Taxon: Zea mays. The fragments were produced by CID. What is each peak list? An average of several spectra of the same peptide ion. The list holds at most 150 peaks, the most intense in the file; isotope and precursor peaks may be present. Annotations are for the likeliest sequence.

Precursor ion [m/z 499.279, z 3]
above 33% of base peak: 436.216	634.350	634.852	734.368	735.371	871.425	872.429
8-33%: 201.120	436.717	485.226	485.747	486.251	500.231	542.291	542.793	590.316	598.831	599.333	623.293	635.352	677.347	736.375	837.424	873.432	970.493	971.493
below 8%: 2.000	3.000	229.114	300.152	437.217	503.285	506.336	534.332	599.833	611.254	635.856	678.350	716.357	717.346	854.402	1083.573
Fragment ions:
* 503.285 = y4
* 590.316 = y5
* 677.347 = y6
* 734.368 = y7
* 871.425 = y8
* 436.216 = y8 2+
* 970.493 = y9
* 485.747 = y9 2+
* 1083.573 = y10
* 542.291 = y10 2+
* 598.831 = y11 2+
* 634.350 = y12 2+
* 229.114 = b2
* 300.152 = b3
* 716.357 = y7-H2O
* 717.346 = y7-NH3
* 854.402 = y8-NH3
* 201.120 = a2
* 436.717 = y8 2+ isotope
* 437.217 = y8 2+ 2nd isotope
* 486.251 = y9 2+ isotope
* 542.793 = y10 2+ isotope
* 599.333 = y11 2+ isotope
* 599.833 = y11 2+ 2nd isotope
* 634.852 = y12 2+ isotope
* 635.352 = y12 2+ 2nd isotope
* 635.856 = y12 2+ 3rd isotope
* 678.350 = y6 isotope
* 735.371 = y7 isotope
* 736.375 = y7 2nd isotope
* 872.429 = y8 isotope
* 873.432 = y8 2nd isotope
* 971.493 = y9 isotope
Best candidate: DLALLVHGSSNITR
ID confidence: 99%
PTMs: none | Formula: C64H110N20O21 | Cleavages seen: 9 of 13